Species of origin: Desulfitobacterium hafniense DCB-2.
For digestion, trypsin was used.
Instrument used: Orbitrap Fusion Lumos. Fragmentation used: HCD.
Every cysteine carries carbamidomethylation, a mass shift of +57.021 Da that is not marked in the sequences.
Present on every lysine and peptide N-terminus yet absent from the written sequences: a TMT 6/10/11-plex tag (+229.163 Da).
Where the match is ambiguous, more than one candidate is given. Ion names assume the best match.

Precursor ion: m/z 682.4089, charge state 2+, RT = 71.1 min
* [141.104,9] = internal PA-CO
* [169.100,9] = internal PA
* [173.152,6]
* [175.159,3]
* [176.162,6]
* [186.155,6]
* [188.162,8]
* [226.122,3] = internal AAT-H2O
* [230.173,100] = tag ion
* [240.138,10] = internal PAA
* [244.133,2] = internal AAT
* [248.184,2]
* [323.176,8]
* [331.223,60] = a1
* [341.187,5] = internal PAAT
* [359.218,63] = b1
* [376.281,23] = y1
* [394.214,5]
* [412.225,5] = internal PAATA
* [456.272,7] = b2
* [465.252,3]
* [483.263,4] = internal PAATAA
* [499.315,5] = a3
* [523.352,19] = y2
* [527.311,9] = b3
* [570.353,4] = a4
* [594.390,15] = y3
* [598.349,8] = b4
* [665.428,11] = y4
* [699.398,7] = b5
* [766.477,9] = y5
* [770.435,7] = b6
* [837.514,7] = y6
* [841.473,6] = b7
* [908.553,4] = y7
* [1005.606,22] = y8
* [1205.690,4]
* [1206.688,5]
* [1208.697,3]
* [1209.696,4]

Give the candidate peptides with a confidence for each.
{"EPAATAAFK": 0.99}

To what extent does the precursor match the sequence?
Since the calculated m/z is 682.4029, the error works out to +8.8 ppm.

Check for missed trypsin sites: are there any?
None.

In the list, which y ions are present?
y1, y2, y3, y4, y5, y6, y7 and y8.

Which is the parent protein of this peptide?
Extracellular ligand-binding receptor (Dhaf_4926, B8G0I4), residues 40 to 48.